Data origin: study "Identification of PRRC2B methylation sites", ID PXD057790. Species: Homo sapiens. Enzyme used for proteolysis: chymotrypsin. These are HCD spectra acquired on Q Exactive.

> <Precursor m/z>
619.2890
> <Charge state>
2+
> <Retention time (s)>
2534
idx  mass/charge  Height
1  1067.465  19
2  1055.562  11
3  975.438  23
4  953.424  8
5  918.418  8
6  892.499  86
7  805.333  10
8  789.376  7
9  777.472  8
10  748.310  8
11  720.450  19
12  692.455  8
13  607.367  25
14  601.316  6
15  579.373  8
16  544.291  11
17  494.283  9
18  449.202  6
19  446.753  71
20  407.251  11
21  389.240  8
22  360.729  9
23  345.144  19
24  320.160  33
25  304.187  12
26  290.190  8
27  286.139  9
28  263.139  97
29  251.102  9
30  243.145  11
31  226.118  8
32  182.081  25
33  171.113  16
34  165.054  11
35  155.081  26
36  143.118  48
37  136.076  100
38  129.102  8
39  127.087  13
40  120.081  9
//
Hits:
  GINKMGGMEGPF (prob. 99%)
Mods: none | Molecular formula: C53H84N14O16S2 | Precursor error: +0.3 ppm | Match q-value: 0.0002 | Stretches of unproven order: G1-I2, K4-M5, G7-M8, P11-F12
Peak annotations: F immonium (120.081), a2 (143.118), b2 (171.113), y2 (263.139), y3 (320.160), y4 (449.202), b5 (544.291), b6 (601.316), b8 (789.376), b9 (918.418), y9 (953.424), b10 (975.438), y10 (1067.465)